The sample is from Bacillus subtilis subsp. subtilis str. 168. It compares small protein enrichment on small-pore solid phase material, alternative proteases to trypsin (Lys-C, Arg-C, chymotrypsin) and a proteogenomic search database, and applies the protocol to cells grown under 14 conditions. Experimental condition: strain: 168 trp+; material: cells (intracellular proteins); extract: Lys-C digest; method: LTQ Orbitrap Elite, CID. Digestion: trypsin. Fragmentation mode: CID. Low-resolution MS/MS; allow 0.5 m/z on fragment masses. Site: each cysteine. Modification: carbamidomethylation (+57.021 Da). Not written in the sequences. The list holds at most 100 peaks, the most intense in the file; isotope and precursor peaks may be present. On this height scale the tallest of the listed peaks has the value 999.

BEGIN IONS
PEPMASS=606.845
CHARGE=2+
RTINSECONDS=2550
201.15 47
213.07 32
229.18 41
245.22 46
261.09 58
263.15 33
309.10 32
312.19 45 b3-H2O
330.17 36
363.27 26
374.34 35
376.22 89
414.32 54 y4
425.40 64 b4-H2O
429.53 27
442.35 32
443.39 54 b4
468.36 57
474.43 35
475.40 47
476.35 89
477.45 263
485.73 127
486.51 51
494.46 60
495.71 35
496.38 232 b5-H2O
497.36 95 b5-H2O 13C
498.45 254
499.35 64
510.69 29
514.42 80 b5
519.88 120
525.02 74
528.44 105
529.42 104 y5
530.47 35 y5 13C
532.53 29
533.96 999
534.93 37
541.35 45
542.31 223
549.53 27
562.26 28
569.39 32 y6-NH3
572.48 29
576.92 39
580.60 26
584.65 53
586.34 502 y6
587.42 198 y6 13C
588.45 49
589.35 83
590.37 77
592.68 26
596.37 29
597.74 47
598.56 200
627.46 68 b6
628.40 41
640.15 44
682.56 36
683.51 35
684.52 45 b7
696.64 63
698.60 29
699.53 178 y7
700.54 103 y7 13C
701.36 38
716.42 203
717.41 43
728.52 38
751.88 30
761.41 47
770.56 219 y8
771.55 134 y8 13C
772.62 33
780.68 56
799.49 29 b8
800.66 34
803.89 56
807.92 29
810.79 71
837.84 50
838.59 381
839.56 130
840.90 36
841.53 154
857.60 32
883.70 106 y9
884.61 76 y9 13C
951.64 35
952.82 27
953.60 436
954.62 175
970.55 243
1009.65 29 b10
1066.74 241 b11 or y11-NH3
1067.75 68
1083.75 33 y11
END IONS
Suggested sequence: ETVIAIGDPLGK
Probability correct: 0.99
PTMs: none; Molecular formula: C54H93N13O18; Share of listed intensity explained: 29%; Backbone bonds with an ion: 8 of 11; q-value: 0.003; Taxon: Bacillus subtilis; Precursor neutral mass: 1211.675 Da; Peptide ends: one end was not made by the enzyme; Order taken from the database: T2-V3, P9-L10, G11-K12